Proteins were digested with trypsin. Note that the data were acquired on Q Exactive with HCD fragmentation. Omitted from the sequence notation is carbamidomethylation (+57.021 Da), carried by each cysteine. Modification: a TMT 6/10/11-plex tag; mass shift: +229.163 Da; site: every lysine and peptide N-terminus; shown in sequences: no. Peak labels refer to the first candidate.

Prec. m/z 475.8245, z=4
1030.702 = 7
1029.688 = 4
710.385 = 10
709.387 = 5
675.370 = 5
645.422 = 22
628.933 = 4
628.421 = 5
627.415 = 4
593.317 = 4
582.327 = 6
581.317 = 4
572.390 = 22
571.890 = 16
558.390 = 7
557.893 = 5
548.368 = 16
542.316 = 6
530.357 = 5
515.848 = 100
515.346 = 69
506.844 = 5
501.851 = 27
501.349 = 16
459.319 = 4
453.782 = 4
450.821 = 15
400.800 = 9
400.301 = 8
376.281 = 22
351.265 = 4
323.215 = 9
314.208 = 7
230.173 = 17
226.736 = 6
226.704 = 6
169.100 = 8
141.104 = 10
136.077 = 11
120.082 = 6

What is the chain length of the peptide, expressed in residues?
11 residues long.

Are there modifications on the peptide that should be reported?
The answer is no.

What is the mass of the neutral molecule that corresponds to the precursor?
1899.269 Da, found by subtracting 1.00728 from the m/z and multiplying the difference by 4.

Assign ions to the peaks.
- int PA-CO, 141.104
- int PA, 169.100
- intact tag, 230.173
- y4-H2O++, 314.208
- y4++, 323.215
- y1, 376.281
- b3++, 400.301
- b4++, 450.821
- y2-H2O, 459.319
- b5++, 515.346
- y3-H2O, 530.357
- y3, 548.368
- b6++, 571.890
- b6++ isotope, 572.390
- y4-H2O, 627.415
- y4, 645.422
- b5, 1029.688

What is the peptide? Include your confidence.
KIVTEILPATK - confident, 99%